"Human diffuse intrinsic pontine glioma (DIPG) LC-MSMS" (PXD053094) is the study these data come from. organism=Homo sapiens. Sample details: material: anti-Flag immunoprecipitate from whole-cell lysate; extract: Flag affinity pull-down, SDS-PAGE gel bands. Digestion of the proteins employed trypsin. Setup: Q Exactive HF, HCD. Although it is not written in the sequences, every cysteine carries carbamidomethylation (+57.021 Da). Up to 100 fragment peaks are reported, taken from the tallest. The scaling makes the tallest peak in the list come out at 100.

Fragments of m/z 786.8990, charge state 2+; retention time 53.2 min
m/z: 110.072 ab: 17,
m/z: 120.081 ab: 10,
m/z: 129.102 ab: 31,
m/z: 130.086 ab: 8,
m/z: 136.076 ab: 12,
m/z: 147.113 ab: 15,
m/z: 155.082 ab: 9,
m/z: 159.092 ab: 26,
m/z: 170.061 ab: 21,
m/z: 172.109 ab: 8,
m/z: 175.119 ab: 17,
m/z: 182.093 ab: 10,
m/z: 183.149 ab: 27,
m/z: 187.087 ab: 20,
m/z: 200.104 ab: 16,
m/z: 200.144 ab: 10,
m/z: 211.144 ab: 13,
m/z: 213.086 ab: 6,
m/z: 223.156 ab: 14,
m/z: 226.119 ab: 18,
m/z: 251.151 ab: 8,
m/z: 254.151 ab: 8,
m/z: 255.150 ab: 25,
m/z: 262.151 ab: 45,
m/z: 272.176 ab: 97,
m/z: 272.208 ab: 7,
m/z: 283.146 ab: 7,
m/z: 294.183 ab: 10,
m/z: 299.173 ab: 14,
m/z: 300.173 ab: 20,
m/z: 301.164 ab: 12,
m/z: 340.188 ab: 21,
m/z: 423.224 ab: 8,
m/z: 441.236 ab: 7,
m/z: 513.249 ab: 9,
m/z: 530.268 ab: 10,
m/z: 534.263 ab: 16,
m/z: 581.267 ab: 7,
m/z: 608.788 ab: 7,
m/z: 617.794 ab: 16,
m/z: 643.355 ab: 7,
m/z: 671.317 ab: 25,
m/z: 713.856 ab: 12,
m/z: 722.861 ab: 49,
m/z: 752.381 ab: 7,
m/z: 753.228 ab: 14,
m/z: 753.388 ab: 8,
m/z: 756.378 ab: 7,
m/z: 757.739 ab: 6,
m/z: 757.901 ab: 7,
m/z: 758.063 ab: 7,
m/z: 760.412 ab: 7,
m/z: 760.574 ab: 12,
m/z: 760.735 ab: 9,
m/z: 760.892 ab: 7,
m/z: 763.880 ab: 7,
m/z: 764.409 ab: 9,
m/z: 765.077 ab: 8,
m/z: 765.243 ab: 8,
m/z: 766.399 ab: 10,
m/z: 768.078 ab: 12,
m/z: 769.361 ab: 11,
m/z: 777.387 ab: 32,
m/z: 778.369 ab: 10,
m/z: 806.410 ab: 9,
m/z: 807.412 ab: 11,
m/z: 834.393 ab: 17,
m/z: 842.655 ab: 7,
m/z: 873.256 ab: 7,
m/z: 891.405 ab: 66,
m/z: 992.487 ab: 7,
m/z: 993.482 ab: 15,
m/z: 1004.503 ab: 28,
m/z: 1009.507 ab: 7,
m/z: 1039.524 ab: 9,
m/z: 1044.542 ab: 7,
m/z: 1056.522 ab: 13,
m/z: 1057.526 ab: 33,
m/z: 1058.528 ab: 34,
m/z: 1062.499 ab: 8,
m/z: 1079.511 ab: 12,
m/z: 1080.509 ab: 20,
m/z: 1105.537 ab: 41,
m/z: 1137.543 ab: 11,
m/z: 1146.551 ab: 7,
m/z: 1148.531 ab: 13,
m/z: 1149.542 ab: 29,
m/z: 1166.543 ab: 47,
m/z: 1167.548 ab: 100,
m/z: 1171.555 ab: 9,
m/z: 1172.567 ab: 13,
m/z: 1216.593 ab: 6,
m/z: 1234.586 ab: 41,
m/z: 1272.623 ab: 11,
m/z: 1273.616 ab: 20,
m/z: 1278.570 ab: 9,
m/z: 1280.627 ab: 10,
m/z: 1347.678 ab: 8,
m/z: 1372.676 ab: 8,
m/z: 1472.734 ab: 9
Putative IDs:
1) GAPIETLGYHSASNR	confident
PTMs: none
Calculated monoisotopic mass: 1571.7692 Da
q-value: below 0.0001
Protein: Regulation of nuclear pre-mRNA domain-containing protein 2 (RPRD2, Q5VT52)
Neutral mass: 1571.783 Da
Fragment assignments:
110.072	H immonium
136.076	Y immonium
175.119	y1
226.119	b3
340.188	internal PIE
441.236	internal PIET
534.263	y5
608.788	y11-H2O++
617.794	y11++
671.317	y6
713.856	y13-H2O++
722.861	y13++
778.369	precursor-NH3++
834.393	y7
891.405	y8
1004.503	y9
1039.524	b10
1105.537	y10
1234.586	y11
1347.678	y12